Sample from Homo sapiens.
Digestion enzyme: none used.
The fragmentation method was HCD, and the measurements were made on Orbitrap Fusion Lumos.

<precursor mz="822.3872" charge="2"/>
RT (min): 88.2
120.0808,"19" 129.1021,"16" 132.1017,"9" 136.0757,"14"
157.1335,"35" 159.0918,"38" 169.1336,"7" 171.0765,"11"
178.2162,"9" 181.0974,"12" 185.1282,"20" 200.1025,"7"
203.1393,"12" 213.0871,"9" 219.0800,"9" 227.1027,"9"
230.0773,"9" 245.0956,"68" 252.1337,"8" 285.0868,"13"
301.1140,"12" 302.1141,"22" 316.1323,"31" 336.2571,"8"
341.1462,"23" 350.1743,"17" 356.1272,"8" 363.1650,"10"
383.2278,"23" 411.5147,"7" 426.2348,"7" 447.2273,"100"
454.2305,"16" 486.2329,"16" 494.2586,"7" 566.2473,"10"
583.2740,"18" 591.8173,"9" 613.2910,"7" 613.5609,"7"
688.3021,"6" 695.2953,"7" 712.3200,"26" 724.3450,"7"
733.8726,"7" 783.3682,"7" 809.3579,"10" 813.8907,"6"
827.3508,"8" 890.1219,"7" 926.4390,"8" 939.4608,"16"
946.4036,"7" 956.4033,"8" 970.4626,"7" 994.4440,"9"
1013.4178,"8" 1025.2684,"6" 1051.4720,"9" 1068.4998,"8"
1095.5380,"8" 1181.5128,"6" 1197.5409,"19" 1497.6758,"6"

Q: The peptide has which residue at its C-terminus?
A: Leucine or isoleucine, symbol L/I.

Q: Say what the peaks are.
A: y1 +L (132.1017), y2 +A (203.1393), y3 +M(ox) (350.1743), y4 +P (447.2273), b2 +AL (185.1282), b4 +WD (486.2329), b8 (939.4608), b9 +E (1068.4998), b10 +E (1197.5409), y4-CH4SO (383.2278), b9-NH3 (1051.4720), a2 (157.1335), internal-PM(ox)A (316.1323), internal-PEN (341.1462), internal-PENL (454.2305), internal-PENLE (583.2740), imm. W (159.0918)

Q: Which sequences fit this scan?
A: {"ALWDPENLEEPM(ox)AL": 0.99}

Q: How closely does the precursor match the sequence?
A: The mass error is +3.0 ppm, as the calculated m/z is 822.3847.

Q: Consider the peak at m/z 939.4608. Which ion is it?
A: m/z 939.4608 is b8: the first 8 residues (ALWDPENL), charge 1+.